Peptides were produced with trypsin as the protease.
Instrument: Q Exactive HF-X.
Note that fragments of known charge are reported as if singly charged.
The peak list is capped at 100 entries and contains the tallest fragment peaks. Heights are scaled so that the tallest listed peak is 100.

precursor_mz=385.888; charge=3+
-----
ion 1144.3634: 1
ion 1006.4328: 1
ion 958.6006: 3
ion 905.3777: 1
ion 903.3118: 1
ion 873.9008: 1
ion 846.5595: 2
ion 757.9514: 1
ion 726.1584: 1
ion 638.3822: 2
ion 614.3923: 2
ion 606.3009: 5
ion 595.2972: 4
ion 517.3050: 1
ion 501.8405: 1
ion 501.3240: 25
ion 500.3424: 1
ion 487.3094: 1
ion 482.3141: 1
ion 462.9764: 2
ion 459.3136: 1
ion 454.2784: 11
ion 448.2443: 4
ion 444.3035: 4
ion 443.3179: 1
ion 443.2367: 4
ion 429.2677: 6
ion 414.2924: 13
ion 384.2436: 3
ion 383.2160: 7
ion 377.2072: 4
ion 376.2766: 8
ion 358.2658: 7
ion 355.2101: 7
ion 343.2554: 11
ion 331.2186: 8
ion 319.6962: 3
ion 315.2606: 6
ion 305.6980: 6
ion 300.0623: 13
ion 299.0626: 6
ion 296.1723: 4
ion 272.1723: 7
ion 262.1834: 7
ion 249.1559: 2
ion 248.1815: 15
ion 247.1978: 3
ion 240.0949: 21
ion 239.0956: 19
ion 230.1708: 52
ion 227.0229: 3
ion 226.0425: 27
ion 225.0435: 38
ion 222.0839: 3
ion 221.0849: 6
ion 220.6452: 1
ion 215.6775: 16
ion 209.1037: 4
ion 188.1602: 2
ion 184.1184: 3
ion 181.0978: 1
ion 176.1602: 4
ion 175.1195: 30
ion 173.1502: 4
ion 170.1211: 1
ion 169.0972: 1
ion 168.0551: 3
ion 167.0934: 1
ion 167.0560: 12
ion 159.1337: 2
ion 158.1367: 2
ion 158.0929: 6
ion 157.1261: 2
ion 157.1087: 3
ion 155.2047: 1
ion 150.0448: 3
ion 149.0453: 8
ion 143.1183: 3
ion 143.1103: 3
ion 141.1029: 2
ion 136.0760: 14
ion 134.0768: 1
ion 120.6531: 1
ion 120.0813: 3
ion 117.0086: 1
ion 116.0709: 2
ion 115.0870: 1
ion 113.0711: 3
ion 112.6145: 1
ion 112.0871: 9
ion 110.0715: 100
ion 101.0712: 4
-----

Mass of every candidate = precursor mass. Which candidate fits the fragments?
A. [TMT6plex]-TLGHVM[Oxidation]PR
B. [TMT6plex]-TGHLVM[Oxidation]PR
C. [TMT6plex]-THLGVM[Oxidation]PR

A, that is, [TMT6plex]-TLGHVM[Oxidation]PR.

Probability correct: 95%
Fragment matches: y1 at 175.1195 | y2 at 272.1723 | b1 at 331.2186 | b2 at 444.3035 | b3 at 501.3240 | b4 at 638.3822 | b4++ at 319.6962 | y1-H2O at 157.1087 | y1-NH3 at 158.0929 | y3-CH4SO at 355.2101 | y4-CH4SO at 454.2784 | immonium H at 110.0715 | immonium R-NH3 at 112.0871 | tag ion at 230.1708